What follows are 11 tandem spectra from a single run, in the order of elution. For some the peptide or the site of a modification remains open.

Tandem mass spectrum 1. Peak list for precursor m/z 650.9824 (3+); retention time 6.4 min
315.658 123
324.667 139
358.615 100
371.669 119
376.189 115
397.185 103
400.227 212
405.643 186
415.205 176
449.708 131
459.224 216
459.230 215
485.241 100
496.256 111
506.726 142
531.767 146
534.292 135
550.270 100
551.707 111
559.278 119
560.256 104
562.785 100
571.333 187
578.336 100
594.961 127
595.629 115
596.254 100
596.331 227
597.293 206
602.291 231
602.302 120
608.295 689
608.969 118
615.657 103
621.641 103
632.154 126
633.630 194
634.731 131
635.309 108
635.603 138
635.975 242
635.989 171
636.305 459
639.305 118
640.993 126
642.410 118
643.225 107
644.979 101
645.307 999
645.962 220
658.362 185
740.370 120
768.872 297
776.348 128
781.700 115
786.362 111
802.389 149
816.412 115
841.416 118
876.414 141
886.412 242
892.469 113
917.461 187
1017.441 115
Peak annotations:
  400.227 y3
  597.293 y11 2+
  740.370 y14 2+
  768.872 y15 2+
  415.205 b4
  886.412 b10
  1017.441 b11
  776.348 b16 2+
  596.331 y5-NH3
  816.412 y7-NH3
  917.461 y8-NH3
  459.230 y8-NH3 2+
  644.979 parent-H2O 3+
  645.307 parent-NH3 3+
Suggested sequence: GSNRGASQAGMTGYGRPRQ, probability 90%

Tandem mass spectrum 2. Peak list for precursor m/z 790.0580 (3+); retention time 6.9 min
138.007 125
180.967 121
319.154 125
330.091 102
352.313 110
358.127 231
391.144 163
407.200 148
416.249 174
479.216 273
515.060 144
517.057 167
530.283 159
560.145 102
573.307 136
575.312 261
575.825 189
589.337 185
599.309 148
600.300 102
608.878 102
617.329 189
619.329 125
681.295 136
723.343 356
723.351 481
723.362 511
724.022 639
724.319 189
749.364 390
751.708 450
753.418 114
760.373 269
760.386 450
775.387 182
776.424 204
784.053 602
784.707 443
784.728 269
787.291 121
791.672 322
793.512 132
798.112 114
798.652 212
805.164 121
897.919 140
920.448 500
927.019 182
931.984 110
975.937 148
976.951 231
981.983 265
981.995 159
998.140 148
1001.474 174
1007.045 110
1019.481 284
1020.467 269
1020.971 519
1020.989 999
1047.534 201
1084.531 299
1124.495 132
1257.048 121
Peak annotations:
  776.424 y7
  575.312 y11 2+
  976.951 y19 2+
  1020.467 y20 2+
  1084.531 y21 2+
  723.351 y21 3+
  416.249 b4
  530.283 b5
  617.329 b6
  981.995 b19 2+
  599.309 b6-H2O
  600.300 b6-NH3
  724.319 b15-NH3 2+
  784.053 parent-H2O 3+
  1020.971 y20 2+ isotope
Suggested sequence: SIKSNSPDSSTDTSGKRTISTQA, probability 90%

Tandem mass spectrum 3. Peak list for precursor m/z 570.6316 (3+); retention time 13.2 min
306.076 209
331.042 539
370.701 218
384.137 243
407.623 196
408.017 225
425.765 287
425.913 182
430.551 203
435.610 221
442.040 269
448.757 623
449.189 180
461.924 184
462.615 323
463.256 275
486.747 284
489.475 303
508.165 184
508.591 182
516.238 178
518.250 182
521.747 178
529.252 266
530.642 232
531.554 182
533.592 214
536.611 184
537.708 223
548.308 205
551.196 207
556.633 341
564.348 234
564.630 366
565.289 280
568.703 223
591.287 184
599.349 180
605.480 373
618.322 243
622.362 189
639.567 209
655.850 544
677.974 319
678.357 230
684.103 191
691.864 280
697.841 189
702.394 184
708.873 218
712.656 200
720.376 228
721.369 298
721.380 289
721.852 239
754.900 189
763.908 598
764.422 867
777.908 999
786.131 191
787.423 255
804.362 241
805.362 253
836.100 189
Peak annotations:
  529.252 y4
  370.701 b7 2+
  448.757 b8 2+
  655.850 b12 2+
  721.369 b13 2+
  777.908 b14 2+
  697.841 y12-NH3 2+
  564.630 parent-H2O 3+
Suggested sequence: [Acetyl]-AKGRVADRSPTEMLH, probability 90%

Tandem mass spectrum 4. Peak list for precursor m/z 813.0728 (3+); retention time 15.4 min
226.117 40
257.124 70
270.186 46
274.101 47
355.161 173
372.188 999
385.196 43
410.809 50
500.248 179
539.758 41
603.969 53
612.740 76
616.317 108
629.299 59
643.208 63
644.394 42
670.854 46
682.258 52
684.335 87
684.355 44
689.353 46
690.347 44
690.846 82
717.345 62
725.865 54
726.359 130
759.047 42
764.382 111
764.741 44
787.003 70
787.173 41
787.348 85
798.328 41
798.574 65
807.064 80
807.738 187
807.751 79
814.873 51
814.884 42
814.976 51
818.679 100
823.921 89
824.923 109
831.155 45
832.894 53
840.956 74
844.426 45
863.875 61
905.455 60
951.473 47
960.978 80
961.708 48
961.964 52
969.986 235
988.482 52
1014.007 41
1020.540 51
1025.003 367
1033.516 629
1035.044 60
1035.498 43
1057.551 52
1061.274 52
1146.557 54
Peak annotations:
  372.188 y3
  500.248 y4
  257.124 b2
  690.347 b12 2+
  725.865 b13 2+
  823.921 b15 2+
  905.455 b16 2+
  1033.516 b18 2+
  355.161 y3-NH3
  969.986 y17-NH3 2+
  1146.557 y20-NH3 2+
  717.345 b13-NH3 2+
  960.978 b17-NH3 2+
  1025.003 b18-NH3 2+
  807.064 parent-H2O 3+
Suggested sequence: QQQPQPHHIPTSAPVYQQPQQ, probability 90%

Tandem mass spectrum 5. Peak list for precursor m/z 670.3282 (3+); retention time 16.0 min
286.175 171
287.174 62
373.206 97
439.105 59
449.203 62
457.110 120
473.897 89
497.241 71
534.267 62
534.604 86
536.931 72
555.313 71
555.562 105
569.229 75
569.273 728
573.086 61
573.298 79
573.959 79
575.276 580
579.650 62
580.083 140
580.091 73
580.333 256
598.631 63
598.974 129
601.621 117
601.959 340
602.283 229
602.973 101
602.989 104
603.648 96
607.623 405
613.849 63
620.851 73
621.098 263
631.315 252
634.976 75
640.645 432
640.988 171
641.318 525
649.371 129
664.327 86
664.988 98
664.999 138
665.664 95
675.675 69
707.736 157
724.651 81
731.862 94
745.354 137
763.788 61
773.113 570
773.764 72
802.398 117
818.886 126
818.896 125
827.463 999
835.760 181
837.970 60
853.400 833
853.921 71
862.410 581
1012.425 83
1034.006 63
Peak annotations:
  286.175 y3
  373.206 y4
  602.973 y15 3+
  449.203 b7 2+
  1012.425 b8
  641.318 b10 2+
  745.354 b12 2+
  818.886 b13 2+
  862.410 b14 2+
  573.298 y6-H2O
  853.400 b14-H2O 2+
  664.327 parent-H2O 3+
Suggested sequence: SDHRTYHDLRHAFSPVA, probability 90%

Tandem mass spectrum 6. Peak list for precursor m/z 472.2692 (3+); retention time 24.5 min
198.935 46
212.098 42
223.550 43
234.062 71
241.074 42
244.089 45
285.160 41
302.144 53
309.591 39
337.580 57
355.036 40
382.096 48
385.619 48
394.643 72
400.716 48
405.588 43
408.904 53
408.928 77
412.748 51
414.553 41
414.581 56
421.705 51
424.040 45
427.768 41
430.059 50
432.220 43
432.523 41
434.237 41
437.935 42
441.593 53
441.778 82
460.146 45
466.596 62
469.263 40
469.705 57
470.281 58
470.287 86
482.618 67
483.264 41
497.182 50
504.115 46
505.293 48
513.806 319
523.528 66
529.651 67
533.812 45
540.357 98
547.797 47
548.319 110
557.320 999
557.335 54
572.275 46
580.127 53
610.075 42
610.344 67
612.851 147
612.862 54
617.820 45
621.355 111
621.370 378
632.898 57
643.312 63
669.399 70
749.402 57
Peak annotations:
  441.778 y7 2+
  470.287 y8 2+
  513.806 y9 2+
  557.320 y10 2+
  621.370 y11 2+
  414.581 y11 3+
  540.357 y4-NH3
  669.399 y5-NH3
  505.293 y9-NH3 2+
  548.319 y10-H2O 2+
  612.862 y11-NH3 2+
  466.596 parent-NH3 3+
Suggested sequence: [Acetyl]-MKSSGPVERLLR, probability 90%

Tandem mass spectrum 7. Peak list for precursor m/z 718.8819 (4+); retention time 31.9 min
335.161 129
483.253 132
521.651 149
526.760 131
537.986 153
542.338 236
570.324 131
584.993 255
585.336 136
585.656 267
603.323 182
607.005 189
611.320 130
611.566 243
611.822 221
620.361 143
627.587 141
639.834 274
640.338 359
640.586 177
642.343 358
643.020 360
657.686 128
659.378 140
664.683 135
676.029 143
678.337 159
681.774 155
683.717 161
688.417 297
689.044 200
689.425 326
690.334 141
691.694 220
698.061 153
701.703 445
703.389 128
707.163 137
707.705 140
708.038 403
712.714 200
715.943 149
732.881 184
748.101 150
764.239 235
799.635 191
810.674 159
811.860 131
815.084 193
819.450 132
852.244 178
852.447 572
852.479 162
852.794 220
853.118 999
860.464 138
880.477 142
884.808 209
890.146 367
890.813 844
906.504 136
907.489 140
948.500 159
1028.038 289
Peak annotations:
  688.417 y5
  819.450 y6
  948.500 y7
  689.425 b12 2+
  584.993 b15 3+
  642.343 b17 3+
  852.447 b22 3+
  890.146 b23 3+
Suggested sequence: AEKRIKVEKPVVEMDGDEMTRIIW, probability 90%

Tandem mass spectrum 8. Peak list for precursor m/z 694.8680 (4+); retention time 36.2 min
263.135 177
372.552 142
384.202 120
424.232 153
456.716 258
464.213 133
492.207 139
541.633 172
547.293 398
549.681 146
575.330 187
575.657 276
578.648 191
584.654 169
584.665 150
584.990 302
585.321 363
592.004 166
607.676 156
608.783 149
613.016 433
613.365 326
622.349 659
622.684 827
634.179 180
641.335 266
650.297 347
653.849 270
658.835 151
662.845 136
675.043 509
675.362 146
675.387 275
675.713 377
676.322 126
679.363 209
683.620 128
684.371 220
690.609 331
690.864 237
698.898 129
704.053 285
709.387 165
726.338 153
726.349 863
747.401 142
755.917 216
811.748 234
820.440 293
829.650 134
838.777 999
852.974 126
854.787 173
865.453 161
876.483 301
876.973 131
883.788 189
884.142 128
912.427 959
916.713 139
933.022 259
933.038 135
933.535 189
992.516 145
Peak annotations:
  263.135 y2
  726.349 y6
  912.427 y7
  456.716 y7 2+
  811.748 y20 3+
  662.845 y22 4+
  876.483 b15 2+
  584.654 b15 3+
  933.022 b16 2+
  622.349 b16 3+
  684.371 b17 3+
  838.777 b21 3+
  690.609 parent-NH3 4+
  464.213 internal GYKD
  584.990 b15 3+ isotope
  585.321 b15 3+ 2nd isotope
  622.684 b16 3+ isotope
  690.864 parent-NH3 4+ isotope
Suggested sequence: KSKSSMFQTRSLKELLWGYKDPF, probability 60%; something else, probability 40%

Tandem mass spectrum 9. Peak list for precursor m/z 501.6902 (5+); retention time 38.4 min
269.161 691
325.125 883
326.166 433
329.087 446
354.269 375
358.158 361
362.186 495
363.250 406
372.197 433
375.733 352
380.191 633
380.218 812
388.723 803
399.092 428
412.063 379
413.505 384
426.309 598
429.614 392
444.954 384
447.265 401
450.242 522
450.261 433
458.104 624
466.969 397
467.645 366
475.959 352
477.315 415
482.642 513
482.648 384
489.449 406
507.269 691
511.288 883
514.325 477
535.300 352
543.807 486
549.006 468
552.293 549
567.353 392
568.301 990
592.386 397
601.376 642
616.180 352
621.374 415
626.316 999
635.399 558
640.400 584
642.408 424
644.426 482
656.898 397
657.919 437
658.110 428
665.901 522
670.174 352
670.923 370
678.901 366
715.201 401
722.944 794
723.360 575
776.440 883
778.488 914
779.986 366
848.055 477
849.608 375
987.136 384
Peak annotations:
  269.161 y2
  511.288 y4
  626.316 y5
  723.360 y6
  362.186 y6 2+
  372.197 b3
  776.440 b6
  388.723 b6 2+
  601.376 b10 2+
  657.919 b11 2+
  778.488 b13 2+
  380.191 y3-H2O
  380.218 b6-NH3 2+
  358.158 internal DLE
  426.309 internal LIKA
  568.301 internal PDLEI
Suggested sequence: SRQYKLLIKALQLPEPDLEIH, probability 90%

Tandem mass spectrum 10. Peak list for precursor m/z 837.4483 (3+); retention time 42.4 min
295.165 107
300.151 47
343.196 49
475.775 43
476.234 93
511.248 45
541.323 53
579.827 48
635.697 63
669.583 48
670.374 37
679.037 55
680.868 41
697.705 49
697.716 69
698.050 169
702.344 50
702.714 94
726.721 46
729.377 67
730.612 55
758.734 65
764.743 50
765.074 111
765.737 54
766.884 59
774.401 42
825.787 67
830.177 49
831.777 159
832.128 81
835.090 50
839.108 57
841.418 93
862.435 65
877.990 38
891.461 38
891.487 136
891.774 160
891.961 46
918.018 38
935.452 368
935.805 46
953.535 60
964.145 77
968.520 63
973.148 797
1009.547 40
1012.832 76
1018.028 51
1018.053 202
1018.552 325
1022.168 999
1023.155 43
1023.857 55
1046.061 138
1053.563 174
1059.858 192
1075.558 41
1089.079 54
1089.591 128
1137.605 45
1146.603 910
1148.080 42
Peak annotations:
  476.234 y5
  729.377 y8
  541.323 b10 2+
  891.487 b16 2+
  968.520 b18 2+
  1018.053 b19 2+
  1053.563 b20 2+
  1089.079 b21 2+
  1146.603 b22 2+
  475.775 b9-H2O 2+
  1009.547 b19-NH3 2+
  1137.605 b22-H2O 2+
  831.777 parent-NH3 3+
  511.248 internal PGVAAD
  1018.552 b19 2+ isotope
Suggested sequence: NSPLVSRLTLYDIAHTPGVAADLS, probability 90%

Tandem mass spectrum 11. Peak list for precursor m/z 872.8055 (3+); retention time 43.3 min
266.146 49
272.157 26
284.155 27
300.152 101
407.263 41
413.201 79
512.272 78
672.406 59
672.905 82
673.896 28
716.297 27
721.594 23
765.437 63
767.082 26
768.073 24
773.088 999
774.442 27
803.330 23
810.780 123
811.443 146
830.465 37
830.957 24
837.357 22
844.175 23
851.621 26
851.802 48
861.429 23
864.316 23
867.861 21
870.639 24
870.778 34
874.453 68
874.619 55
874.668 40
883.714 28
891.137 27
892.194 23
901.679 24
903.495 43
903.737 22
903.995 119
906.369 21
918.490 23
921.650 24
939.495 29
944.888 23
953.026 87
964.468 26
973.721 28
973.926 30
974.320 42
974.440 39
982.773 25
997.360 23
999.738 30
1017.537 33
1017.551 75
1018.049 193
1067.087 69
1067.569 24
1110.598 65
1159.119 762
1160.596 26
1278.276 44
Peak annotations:
  407.263 y3
  672.406 y12 2+
  765.437 y14 2+
  903.495 y16 2+
  953.026 y17 2+
  1017.551 y18 2+
  1067.087 y19 2+
  1110.598 y20 2+
  1159.119 y21 2+
  773.088 y21 3+
  810.780 y22 3+
  300.152 b3
  272.157 a3
  413.201 internal PSVE
  512.272 internal PSVEV
  672.905 y12 2+ isotope
Suggested sequence: DAIPSVEVFEGEPGKKVNLAELFK, probability 90%

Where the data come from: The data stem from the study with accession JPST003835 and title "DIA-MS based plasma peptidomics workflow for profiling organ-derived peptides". organism=Mus musculus. The study builds a DIA-MS peptidomics workflow for mouse plasma, using organ-derived peptides to make empirical spectral libraries. Peptide extracts from plasma and eleven organs were acquired by DDA and DIA, used to build libraries, and then applied to plasma DIA data. Endogenous peptide extraction from mouse plasma (6 µL equivalent) and organs (400 µg equivalent); timsTOF HT LC-MS with DDA and DIA acquisition; some liver DDA runs compare precursor charge ranges 1-5 and 2-5. Sample details: material: kidney; extract: endogenous peptide extract. Protease treatment was omitted before the peptides were measured. Spectra were acquired on timsTOF HT.